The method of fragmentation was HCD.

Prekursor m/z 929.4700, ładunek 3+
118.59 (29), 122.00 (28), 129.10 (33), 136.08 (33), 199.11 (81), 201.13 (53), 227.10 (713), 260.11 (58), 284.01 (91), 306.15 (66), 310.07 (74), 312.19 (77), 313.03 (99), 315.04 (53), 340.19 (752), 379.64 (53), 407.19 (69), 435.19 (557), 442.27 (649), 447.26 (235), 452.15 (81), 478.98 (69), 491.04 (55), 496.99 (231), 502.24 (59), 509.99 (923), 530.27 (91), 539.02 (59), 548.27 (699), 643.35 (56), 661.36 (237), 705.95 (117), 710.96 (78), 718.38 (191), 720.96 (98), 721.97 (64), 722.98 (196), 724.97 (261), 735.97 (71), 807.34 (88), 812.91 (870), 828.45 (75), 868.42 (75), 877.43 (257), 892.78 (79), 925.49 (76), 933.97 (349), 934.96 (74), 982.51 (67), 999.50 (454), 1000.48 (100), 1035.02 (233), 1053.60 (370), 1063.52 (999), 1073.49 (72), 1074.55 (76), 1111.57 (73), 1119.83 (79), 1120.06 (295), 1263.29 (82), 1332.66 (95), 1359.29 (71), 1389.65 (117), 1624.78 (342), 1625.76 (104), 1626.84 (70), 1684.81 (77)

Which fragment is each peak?
442.27 (y4), 828.45 (y7), 1053.60 (y9), 1624.78 (y14), 812.91 (y14(2+)), 877.43 (y15(2+)), 933.97 (y16(2+)), 999.50 (y17(2+)), 1035.02 (y18(2+)), 1063.52 (y19(2+)), 1120.06 (y20(2+)), 306.15 (b3), 435.19 (b4), 548.27 (b5), 661.36 (b6), 718.38 (b7), 129.10 (y1-H2O), 868.42 (y15-H2O(2+)), 1111.57 (y20-NH3(2+)), 530.27 (b5-H2O), 643.35 (b6-H2O), 407.19 (a4), 199.11 (PT internal), 227.10 (PE internal), 260.11 (GAM internal), 340.19 (PEL internal)

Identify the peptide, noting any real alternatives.
(-17.03)-QPPELIGAMLEPTDEEPKEEKPPTK
Confidence in the match: almost certain, 99%
Other contenders: nothing close

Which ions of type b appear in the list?
b3, b4, b5, b6 and b7.

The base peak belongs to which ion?
What appears at m/z 1063.52 is y19(2+), namely the last 19 residues (GAMLEPTDEEPKEEKPPTK), charge 2+.